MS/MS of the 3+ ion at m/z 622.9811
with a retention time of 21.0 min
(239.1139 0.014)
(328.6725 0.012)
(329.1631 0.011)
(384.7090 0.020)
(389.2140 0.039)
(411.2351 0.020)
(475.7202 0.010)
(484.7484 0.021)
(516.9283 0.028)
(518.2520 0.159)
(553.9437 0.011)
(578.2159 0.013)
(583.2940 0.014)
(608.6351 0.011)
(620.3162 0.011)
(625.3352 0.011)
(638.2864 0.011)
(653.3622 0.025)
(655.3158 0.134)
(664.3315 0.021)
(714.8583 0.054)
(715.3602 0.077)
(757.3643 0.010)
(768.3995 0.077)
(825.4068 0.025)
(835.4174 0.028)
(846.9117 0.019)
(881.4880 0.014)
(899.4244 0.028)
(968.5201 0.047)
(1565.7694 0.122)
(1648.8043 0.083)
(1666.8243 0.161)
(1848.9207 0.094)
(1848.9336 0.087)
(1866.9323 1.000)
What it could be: {"TVTHTLMDSLLHEVDR": "99%"}
Elemental formula: C79H131N23O27S
Precursor error: -4.9 ppm
Explained intensity: 84%
Residues the ladder does not order: T1-V2, M7-D8, V14-D15
Explained peaks: {"239.1139": "int(TH)", "384.7090": "y6++", "389.2140": "y3+", "518.2520": "y4+", "638.2864": "y5-NH3+", "653.3622": "b6+", "655.3158": "y5+", "664.3315": "y11++", "714.8583": "y12++", "715.3602": "y12++ isotope", "768.3995": "y6+", "825.4068": "y14-NH3++", "846.9117": "b15++", "881.4880": "y7+", "899.4244": "b8+", "968.5201": "y8+", "1565.7694": "y13+", "1648.8043": "y14-H2O+", "1666.8243": "y14+", "1866.9323": "parent+"}

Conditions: Taxon: Saccharomyces cerevisiae. Vacuoles were isolated from wild-type and vps35 deletion Saccharomyces cerevisiae grown to stationary phase and analysed by label-free proteomics. The aim was to identify retromer cargoes that accumulate in vacuoles when the retromer subunit Vps35 is missing. The sample: strain: BY4741; material: isolated vacuoles; genotype: vps35 deletion; time: stationary phase. Proteins were cut into peptides with trypsin. Instrument for these spectra: timsTOF Pro.